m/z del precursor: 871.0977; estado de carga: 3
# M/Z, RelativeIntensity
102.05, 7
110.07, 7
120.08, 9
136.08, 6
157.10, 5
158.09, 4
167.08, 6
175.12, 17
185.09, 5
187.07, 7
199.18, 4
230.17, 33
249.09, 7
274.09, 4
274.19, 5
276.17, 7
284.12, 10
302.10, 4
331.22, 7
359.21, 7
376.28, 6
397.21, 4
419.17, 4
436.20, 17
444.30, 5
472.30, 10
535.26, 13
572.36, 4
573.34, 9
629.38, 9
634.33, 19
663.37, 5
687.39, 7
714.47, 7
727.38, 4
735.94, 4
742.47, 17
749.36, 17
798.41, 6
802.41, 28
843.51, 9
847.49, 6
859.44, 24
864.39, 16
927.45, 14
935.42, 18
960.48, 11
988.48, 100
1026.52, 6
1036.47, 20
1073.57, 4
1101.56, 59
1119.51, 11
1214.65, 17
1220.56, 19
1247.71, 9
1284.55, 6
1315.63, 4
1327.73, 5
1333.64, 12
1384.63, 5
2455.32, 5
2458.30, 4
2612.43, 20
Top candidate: (+229.16)-ELTNDGELILTM(+15.99)TADDVVC(+57.02)TR
Match probability: 0.99
Modifications: a TMT 6/10/11-plex tag on the N-terminus, oxidation on M12 and carbamidomethylation on C19 | Elemental formula: C105[13C]4H184N27[15N]O41S2 | Bond coverage: 19 of 20 | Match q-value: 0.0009 | From protein: Cellular retinoic acid-binding protein 2 (CRABP2, P29373) | Position in protein: 113-133 | Organism: Homo sapiens | Residues whose order the peaks leave open: T11-M12
Peaks accounted for:
- y1+, 175.12
- y2+, 276.17
- y3+, 436.20
- y4+, 535.26
- y5+, 634.33
- y6+, 749.36
- y7+, 864.39
- y8+, 935.42
- y9+, 1036.47
- y11+, 1284.55
- b1+, 359.21
- b2+, 472.30
- b3+, 573.34
- b4+, 687.39
- b5+, 802.41
- b6+, 859.44
- b7+, 988.48
- b8+, 1101.56
- b9+, 1214.65
- b10+, 1327.73
- y1-NH3+, 158.09
- y3-NH3+, 419.17
- y10-CH4SO+, 1119.51
- y11-CH4SO+, 1220.56
- y12-CH4SO+, 1333.64
- a1+, 331.22
- a2+, 444.30
- a7+, 960.48
- a8+, 1073.57
- internal-GE, 187.07
- internal-TM(+15.99), 249.09
- internal-DGE, 302.10
- imm E, 102.05
- tag ion, 230.17

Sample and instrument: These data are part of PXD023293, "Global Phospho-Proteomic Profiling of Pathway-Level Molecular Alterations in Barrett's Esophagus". Organism of origin: Homo sapiens. Experimental condition: material: esophageal biopsy; multiplexed: Barrett's esophagus, paired adjacent normal and non-Barrett's control biopsies. The protease used was trypsin. The data come from Q Exactive HF-X. These are deconvoluted peaks, so an ion of higher charge, the precursor included, can appear at its 1+ m/z.